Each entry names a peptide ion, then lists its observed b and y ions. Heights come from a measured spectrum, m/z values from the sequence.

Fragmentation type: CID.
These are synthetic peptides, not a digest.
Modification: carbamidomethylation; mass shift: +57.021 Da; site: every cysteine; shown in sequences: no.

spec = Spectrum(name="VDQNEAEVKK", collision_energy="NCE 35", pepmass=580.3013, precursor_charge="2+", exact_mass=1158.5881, peak_list=[(215.103, 69, "b(2)"), (275.208, 97, "y(2)"), (343.161, 83, "b(3)"), (374.276, 278, "y(3)"), (457.204, 69, "b(4)"), (473.254, 999, "y(8)^2"), (503.319, 125, "y(4)"), (507.249, 28, "b(9)^2"), (530.767, 736, "y(9)^2"), (574.356, 208, "y(5)"), (657.284, 28, "b(6)"), (703.398, 139, "y(6)"), (786.326, 69, "b(7)"), (817.441, 291, "y(7)"), (885.395, 97, "b(8)"), (945.500, 97, "y(8)"), (1013.490, 42, "b(9)"), (1060.527, 42, "y(9)")])

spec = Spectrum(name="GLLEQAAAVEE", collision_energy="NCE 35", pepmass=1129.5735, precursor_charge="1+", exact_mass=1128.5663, peak_list=[(541.298, 20, "b(5)"), (589.283, 20, "y(6)"), (612.335, 60, "b(6)"), (683.372, 100, "b(7)"), (717.341, 20, "y(7)"), (754.409, 310, "b(8)"), (846.384, 20, "y(8)"), (853.478, 999, "b(9)"), (982.520, 440, "b(10)")])

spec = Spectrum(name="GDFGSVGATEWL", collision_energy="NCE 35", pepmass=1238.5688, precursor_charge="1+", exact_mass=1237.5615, peak_list=[(377.146, 20, "b(4)"), (464.178, 30, "b(5)"), (548.271, 20, "y(4)"), (563.246, 40, "b(6)"), (620.267, 20, "b(7)"), (676.330, 60, "y(6)"), (691.305, 80, "b(8)"), (775.398, 70, "y(7)"), (792.352, 110, "b(9)"), (921.395, 340, "b(10)"), (1066.520, 30, "y(10)"), (1107.474, 999, "b(11)")])

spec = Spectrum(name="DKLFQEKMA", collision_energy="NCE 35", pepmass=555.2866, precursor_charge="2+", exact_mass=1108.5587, peak_list=[(221.095, 170, "y(2)"), (239.620, 20, "y(4)^2"), (244.129, 170, "b(2)"), (252.644, 40, "b(4)^2"), (316.674, 70, "b(5)^2"), (349.190, 120, "y(3)"), (357.213, 230, "b(3)"), (377.184, 50, "y(6)^2"), (381.195, 50, "b(6)^2"), (433.726, 90, "y(7)^2"), (445.243, 230, "b(7)^2"), (478.233, 180, "y(4)"), (497.773, 909, "y(8)^2"), (504.282, 210, "b(4)"), (510.763, 999, "b(8)^2"), (606.292, 160, "y(5)"), (632.340, 100, "b(5)"), (753.360, 609, "y(6)"), (761.383, 200, "b(6)"), (866.444, 549, "y(7)"), (889.478, 470, "b(7)"), (1020.518, 20, "b(8)")])

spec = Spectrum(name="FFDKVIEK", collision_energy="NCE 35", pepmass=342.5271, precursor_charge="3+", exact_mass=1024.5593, peak_list=[(147.113, 40, "y(1)"), (195.123, 20, "y(3)^2"), (244.658, 60, "y(4)^2"), (276.155, 40, "y(2)"), (295.144, 80, "b(2)"), (308.705, 70, "y(5)^2"), (319.171, 30, "b(5)^2"), (366.219, 659, "y(6)^2"), (375.713, 10, "b(6)^2"), (389.239, 130, "y(3)"), (410.171, 20, "b(3)"), (440.234, 999, "b(7)^2"), (488.308, 40, "y(4)"), (538.266, 30, "b(4)"), (616.403, 10, "y(5)"), (637.334, 20, "b(5)")])

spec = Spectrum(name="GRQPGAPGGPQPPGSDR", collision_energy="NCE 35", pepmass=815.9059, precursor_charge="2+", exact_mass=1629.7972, peak_list=[(290.146, 20, "y(2)"), (342.188, 170, "b(3)"), (377.178, 20, "y(3)"), (434.199, 40, "y(4)"), (438.228, 20, "b(10)^2"), (439.241, 40, "b(4)"), (455.723, 30, "y(9)^2"), (496.263, 60, "b(5)"), (502.257, 10, "b(11)^2"), (531.252, 90, "y(5)"), (532.760, 180, "y(11)^2"), (550.783, 150, "b(12)^2"), (567.300, 380, "b(6)"), (568.278, 390, "y(12)^2"), (628.305, 779, "y(6)"), (645.315, 250, "y(14)^2"), (664.353, 30, "b(7)"), (671.337, 10, "b(15)^2"), (709.345, 10, "y(15)^2"), (721.374, 120, "b(8)"), (728.850, 20, "b(16)^2"), (756.363, 20, "y(7)"), (778.395, 170, "b(9)"), (787.395, 50, "y(16)^2"), (853.416, 180, "y(8)"), (875.448, 50, "b(10)"), (910.438, 130, "y(9)"), (967.459, 70, "y(10)"), (1003.507, 999, "b(11)"), (1064.512, 919, "y(11)"), (1100.560, 70, "b(12)"), (1135.549, 90, "y(12)"), (1192.571, 120, "y(13)"), (1254.634, 40, "b(14)"), (1289.623, 659, "y(14)"), (1341.666, 20, "b(15)"), (1417.682, 130, "y(15)"), (1456.693, 939, "b(16)")])

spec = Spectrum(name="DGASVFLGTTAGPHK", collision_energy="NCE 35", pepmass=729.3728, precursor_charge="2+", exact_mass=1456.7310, peak_list=[(244.093, 30, "b(3)"), (284.172, 30, "y(2)"), (331.125, 20, "b(4)"), (356.193, 10, "y(7)^2"), (381.224, 50, "y(3)"), (384.704, 40, "y(8)^2"), (430.193, 30, "b(5)"), (438.246, 100, "y(4)"), (441.246, 10, "y(9)^2"), (509.283, 70, "y(5)"), (514.780, 70, "y(10)^2"), (564.314, 50, "y(11)^2"), (577.262, 50, "b(6)"), (607.830, 180, "y(12)^2"), (610.331, 90, "y(6)"), (643.349, 60, "y(13)^2"), (656.320, 50, "b(14)^2"), (671.859, 260, "y(14)^2"), (690.346, 100, "b(7)"), (711.378, 999, "y(7)"), (747.367, 20, "b(8)"), (768.400, 599, "y(8)"), (848.415, 30, "b(9)"), (881.484, 280, "y(9)"), (1020.500, 40, "b(11)"), (1028.552, 539, "y(10)"), (1077.521, 20, "b(12)"), (1127.621, 60, "y(11)"), (1214.653, 40, "y(12)"), (1311.633, 50, "b(14)")])

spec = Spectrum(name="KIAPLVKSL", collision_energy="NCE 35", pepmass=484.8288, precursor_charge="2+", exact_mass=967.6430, peak_list=[(219.134, 315, "y(2)"), (223.652, 63, "y(4)^2"), (242.186, 168, "b(2)"), (313.223, 273, "b(3)"), (328.721, 84, "y(6)^2"), (347.229, 315, "y(3)"), (364.239, 32, "y(7)^2"), (375.765, 32, "b(7)^2"), (410.276, 410, "b(4)"), (419.281, 421, "b(8)^2"), (420.781, 42, "y(8)^2"), (446.297, 116, "y(4)"), (523.360, 84, "b(5)"), (559.381, 32, "y(5)"), (622.429, 599, "b(6)"), (656.434, 789, "y(6)"), (727.471, 999, "y(7)"), (750.524, 736, "b(7)"), (837.556, 74, "b(8)"), (840.555, 610, "y(8)")])

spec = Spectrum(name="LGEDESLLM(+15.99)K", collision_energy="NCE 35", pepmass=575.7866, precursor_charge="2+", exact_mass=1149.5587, peak_list=[(171.113, 80, "b(2)"), (294.148, 340, "y(2)"), (300.155, 170, "b(3)"), (368.699, 10, "y(6)^2"), (407.232, 529, "y(3)"), (415.182, 370, "b(4)"), (426.213, 30, "y(7)^2"), (490.734, 170, "y(8)^2"), (519.245, 150, "y(9)^2"), (520.316, 360, "y(4)"), (544.225, 939, "b(5)"), (607.348, 889, "y(5)"), (631.257, 70, "b(6)"), (736.391, 679, "y(6)"), (744.341, 150, "b(7)"), (851.418, 999, "y(7)"), (857.425, 140, "b(8)"), (980.461, 410, "y(8)"), (1004.461, 170, "b(9)"), (1037.482, 699, "y(9)")])